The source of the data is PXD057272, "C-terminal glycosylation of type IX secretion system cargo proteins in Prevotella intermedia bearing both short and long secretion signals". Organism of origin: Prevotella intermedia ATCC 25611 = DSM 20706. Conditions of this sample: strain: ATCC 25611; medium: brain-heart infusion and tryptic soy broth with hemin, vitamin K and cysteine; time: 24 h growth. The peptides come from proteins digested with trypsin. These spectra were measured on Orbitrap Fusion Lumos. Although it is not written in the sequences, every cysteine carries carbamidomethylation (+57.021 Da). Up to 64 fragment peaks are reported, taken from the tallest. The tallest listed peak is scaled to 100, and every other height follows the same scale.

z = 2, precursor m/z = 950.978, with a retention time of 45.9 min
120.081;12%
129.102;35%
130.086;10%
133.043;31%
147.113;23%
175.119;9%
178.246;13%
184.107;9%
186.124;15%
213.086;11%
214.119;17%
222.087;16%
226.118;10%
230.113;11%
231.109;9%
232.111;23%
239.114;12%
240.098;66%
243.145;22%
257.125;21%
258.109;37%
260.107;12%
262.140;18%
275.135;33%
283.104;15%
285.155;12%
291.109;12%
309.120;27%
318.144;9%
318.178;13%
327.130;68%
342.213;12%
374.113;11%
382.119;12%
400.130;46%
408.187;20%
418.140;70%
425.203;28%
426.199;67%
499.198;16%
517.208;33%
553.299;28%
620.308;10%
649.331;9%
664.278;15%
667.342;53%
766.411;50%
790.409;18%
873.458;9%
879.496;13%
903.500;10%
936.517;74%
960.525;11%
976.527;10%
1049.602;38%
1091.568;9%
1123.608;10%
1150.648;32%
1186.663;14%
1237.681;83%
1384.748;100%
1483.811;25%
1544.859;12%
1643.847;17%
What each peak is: 147.113: y(1) +K | 262.140: y(2) +D | 425.203: y(3) +Y | 553.299: y(4) +K | 667.342: y(5) +N | 766.411: y(6) +V | 879.496: y(7) +I | 936.517: y(8) +G | 1049.602: y(9) +L | 1150.648: y(10) +T | 1237.681: y(11) +S | 1384.748: y(12) +F | 1483.811: y(13) +V | 1643.847: y(14) +C | 258.109: b(2) +[+42.0106]-NT | 418.140: b(3) +C | 517.208: b(4) +V | 664.278: b(5) +F | 129.102: y(1)-H2O | 130.086: y(1)-NH3 | 649.331: y(5)-H2O | 240.098: b(2)-H2O | 400.130: b(3)-H2O | 499.198: b(4)-H2O | 230.113: a(2) | 186.124: VN-CO internal | 214.119: VN internal | 232.111: CV-CO internal | 243.145: NK internal | 260.107: CV internal | 342.213: VNK internal | 120.081: imm(F) | 133.043: imm(C(cam))
Sequence: [+42.0106]-NTCVFSTLGIVNKYDK
How sure: high
Could also be: none close
Molecular formula: C84H133N21O27S; Calculated monoisotopic mass: 1899.9400 Da; Matched intensity: 67%; Cleavages seen: 14 of 15; Measured neutral mass: 1899.941 Da